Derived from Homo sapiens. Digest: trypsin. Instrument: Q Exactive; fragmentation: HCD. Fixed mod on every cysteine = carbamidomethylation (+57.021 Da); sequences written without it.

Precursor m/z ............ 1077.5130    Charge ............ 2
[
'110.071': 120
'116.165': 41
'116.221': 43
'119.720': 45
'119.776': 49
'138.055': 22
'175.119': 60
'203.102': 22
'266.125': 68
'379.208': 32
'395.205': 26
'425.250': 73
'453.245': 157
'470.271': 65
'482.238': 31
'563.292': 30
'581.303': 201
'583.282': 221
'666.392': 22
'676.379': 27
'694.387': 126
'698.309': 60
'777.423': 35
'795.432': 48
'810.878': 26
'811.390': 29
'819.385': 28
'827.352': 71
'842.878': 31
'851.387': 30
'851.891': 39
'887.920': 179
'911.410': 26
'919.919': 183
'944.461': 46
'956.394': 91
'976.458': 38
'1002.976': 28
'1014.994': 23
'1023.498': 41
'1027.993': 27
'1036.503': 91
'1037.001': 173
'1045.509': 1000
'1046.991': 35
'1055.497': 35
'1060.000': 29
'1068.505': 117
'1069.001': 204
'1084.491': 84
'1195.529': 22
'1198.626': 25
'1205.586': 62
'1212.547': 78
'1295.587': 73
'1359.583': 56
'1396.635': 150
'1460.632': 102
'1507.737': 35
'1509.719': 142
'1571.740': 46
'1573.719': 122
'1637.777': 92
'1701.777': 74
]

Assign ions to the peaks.
175.119 = y1 +R | 395.205 = y3 +GY | 482.238 = y4 +S | 583.282 = y5 +T | 698.309 = y6 +D | 827.352 = y7 +E | 956.394 = y8 +E | 1084.491 = y9 +K | 1212.547 = y10 +Q | 1359.583 = y11 +M(ox) | 1460.632 = y12 +T | 1573.719 = y13 +L | 1701.777 = y14 +Q | 851.387 = y14++ | 919.919 = y15++ +H | 976.458 = y16++ +I | 203.102 = b2 +TT | 453.245 = b4 +IH | 581.303 = b5 +Q | 694.387 = b6 +L | 795.432 = b7 +T | 1198.626 = b10 +M(ox)QK | 1571.740 = b13 +EED | 1195.529 = y10-NH3 | 1295.587 = y11-CH4SO | 1396.635 = y12-CH4SO | 1509.719 = y13-CH4SO | 1637.777 = y14-CH4SO | 819.385 = y14-CH4SO++ | 842.878 = y14-NH3++ | 887.920 = y15-CH4SO++ | 911.410 = y15-NH3++ | 944.461 = y16-CH4SO++ | 563.292 = b5-H2O | 676.379 = b6-H2O | 777.423 = b7-H2O | 1507.737 = b13-CH4SO | 425.250 = a4 | 666.392 = a6 | 1045.509 = parent-CH4SO++ | 1068.505 = parent-H2O++ | 1069.001 = parent-NH3++ | 266.125 = int. HQ | 379.208 = int. IHQ | 110.071 = imm H | 851.891 = y14++ 13C

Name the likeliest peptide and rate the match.
#1 TTIHQLTM(ox)QKEEDTSGYR | near certain